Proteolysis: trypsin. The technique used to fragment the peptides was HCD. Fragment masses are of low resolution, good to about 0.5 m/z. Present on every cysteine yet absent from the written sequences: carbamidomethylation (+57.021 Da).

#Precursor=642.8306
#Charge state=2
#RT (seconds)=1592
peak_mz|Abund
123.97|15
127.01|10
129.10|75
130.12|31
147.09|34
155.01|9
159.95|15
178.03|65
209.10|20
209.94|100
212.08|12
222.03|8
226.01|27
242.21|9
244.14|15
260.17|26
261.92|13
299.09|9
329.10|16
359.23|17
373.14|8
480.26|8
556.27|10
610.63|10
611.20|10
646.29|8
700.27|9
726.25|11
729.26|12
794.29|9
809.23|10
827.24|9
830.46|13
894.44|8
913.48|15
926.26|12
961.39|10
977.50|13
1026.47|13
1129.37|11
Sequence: DKM[Oxidation]TM[Oxidation]STVVLK
Confidence in the match: firm, 99%
Other possibilities: none
Molecular formula: C53H97N13O19S2
Calculated monoisotopic mass: 1283.6465 Da
Error: +0.1 ppm
Peak labels: y1 (147.09), y2 (260.17), y3 (359.23), y6 (646.29), y8 (894.44), b2 (244.14), b6 (726.25), b7 (827.24), b8 (926.26), y1-H2O (129.10), y2-H2O (242.21), b2-H2O (226.01), b3-H2O (373.14), b7-H2O (809.23), a5 (611.20)